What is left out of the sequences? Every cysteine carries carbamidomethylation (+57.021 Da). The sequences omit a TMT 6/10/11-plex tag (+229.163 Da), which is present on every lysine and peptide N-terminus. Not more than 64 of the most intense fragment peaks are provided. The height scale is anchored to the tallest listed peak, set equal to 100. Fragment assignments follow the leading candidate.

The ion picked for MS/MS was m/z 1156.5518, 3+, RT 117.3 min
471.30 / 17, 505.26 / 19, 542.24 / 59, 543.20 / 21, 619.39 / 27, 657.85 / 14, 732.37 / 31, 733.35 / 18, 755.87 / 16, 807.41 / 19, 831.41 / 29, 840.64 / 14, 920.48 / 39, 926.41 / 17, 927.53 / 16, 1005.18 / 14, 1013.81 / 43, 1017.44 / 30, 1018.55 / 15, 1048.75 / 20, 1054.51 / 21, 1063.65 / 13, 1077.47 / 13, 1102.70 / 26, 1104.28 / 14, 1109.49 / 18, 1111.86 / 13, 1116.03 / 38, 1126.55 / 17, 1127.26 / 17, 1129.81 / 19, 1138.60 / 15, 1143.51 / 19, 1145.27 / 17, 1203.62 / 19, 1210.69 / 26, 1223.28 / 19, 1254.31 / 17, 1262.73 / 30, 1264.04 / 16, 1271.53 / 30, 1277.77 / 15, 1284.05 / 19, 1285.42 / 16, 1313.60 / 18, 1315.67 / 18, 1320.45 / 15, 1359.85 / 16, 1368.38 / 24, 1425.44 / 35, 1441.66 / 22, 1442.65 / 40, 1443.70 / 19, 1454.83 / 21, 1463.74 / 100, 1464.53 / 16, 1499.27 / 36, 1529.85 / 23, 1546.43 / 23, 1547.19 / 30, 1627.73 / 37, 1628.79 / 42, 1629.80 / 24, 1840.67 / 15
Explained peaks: y2+ at 505.26 | y3+ at 619.39 | y4+ at 732.37 | y5+ at 831.41 | y7+ at 1017.44 | y9+ at 1203.62 | y14+ at 1840.67 | y14++ at 920.48 | y16++ at 1013.81 | y18++ at 1143.51 | y20++ at 1271.53 | y24++ at 1463.74 | y25++ at 1499.27 | b2+ at 471.30 | b3+ at 542.24 | b7+ at 926.41 | b8+ at 1054.51 | b10+ at 1313.60 | b11+ at 1441.66 | b13+ at 1627.73 | b21++ at 1254.31 | b23++ at 1368.38 | b24++ at 1425.44 | b3+ isotope at 543.20 | y4+ isotope at 733.35 | y7+ isotope at 1018.55 | b13+ isotope at 1628.79
Possible sequences:
1. QLAPGMVQQMQSVCSDCN[Deamidated]GEGEVINEK 35%
2. QLAPGMVQQMQ[Deamidated]SVCSDCNGEGEVINEK 20%
3. QLAPGMVQQMQSVCSDCNGEGEVINEK as its M+1 isotope 20%
4. QLAPGMVQQ[Deamidated]MQSVCSDCNGEGEVINEK 15%
From protein: DnaJ homolog subfamily A member 2 (DNAJA2, O60884)
Protein positions: 173-199
Taxon: Homo sapiens
Observed mass: 3466.634 Da

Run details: The sample was sourced from Homo sapiens. Protease used: trypsin. MS2 spectra: CID, acquired on Orbitrap Fusion. Fragment masses are of low resolution, good to about 0.5 m/z.